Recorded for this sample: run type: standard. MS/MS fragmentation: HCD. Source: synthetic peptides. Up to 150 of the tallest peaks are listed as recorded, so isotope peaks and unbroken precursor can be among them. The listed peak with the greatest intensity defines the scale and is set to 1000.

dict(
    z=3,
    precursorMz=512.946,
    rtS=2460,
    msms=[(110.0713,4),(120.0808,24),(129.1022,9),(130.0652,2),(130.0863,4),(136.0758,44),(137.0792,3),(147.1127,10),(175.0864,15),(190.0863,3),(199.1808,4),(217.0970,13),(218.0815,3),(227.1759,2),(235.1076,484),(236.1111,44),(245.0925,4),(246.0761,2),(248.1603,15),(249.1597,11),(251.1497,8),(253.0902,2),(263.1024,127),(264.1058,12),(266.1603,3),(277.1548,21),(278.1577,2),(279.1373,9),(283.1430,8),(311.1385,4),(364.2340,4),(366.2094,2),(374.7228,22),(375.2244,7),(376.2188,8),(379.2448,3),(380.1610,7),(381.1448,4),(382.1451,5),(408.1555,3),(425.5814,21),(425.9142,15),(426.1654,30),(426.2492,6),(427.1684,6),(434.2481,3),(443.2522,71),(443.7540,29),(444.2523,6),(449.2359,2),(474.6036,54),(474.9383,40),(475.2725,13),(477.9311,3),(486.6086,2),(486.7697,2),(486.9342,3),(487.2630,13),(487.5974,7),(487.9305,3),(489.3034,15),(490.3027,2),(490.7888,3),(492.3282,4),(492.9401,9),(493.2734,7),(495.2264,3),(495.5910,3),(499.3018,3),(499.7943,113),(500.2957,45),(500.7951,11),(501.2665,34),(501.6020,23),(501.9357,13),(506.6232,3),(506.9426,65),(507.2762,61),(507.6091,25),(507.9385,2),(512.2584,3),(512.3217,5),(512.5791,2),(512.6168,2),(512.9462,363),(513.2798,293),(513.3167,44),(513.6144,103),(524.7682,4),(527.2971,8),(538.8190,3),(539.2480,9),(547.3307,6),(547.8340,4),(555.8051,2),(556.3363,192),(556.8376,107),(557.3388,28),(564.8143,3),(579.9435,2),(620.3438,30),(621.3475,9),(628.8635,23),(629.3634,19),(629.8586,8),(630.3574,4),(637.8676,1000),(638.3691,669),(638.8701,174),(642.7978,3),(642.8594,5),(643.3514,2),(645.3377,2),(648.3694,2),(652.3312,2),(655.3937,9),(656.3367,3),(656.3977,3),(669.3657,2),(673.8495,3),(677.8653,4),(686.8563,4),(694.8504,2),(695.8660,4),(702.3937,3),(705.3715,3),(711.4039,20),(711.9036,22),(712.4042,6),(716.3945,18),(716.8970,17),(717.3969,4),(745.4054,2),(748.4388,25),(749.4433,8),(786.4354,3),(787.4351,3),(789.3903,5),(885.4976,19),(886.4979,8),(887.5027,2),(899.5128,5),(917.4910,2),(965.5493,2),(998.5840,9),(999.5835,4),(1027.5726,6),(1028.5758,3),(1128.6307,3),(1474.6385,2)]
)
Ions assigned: imm(H) 110.07, imm(F) 120.08, y1-H2O 129.10, y1-NH3 130.09, imm(Y) 136.08, imm(Y) isotope 137.08, y1 147.11, int. LI-CO 199.18, int. LI 227.18, a2 235.11, a2 isotope 236.11, b2-H2O 245.09, y2 248.16, int. YL-CO 249.16, int. IH 251.15, b2 263.10, b2 isotope 264.11, int. HK 266.16, int. YL 277.15, int. YL isotope 278.16, int. FY-CO 283.14, int. FY 311.14, int. LIH 364.23, y6-NH3++ 366.21, y6++ 374.72, y6++ isotope 375.22, y3 376.22, int. IHK 379.24, b3-H2O 408.16, y10+++ 425.58, y10+++ isotope 425.91, b3 426.17, y10+++ 2nd isotope 426.25, b3 isotope 427.17, y7-H2O++ 434.25, y7++ 443.25, y7++ isotope 443.75, y7++ 2nd isotope 444.25, y11+++ 474.60, y11+++ isotope 474.94, y11+++ 2nd isotope 475.27, y4 489.30, y4 isotope 490.30, y8-H2O++ 490.79, int. LIHK 492.33, y8++ 499.79, y8++ isotope 500.30, y8++ 2nd isotope 500.80, parent-H2O+++ 506.94, parent-H2O+++ isotope 507.28, parent-H2O+++ 2nd isotope 507.61, parent-H2O+++ 3rd isotope 507.94, parent+++ 512.95, parent+++ isotope 513.28, parent+++ 2nd isotope 513.61, b8++ 524.77, int. YLIH 527.30, b4 539.25, y9-H2O++ 547.33, y9-H2O++ isotope 547.83, y9++ 556.34, y9++ isotope 556.84, y9++ 2nd isotope 557.34, y5 620.34, y5 isotope 621.35, y10-H2O++ 628.86, y10-H2O++ isotope 629.36, y10++ 637.87, y10++ isotope 638.37, y10++ 2nd isotope 638.87, b10++ 645.34, b5 652.33, b11-H2O++ 686.86, b11++ 695.87, y11-H2O++ 702.39, y11++ 711.40, y11++ isotope 711.90, y11++ 2nd isotope 712.40, y6 748.44, y6 isotope 749.44, b6 789.39, y7 885.50, y7 isotope 886.50, y7 2nd isotope 887.50, b7 917.49, y8 998.58, y8 isotope 999.58
Peptide matches:
* DFYLIHKMIQTK | 99%
Chemical formula: C72H113N17O18S | Monoisotopic mass: 1535.8170 Da | Share of listed intensity explained: 92% | Precursor neutral mass: 1535.816 Da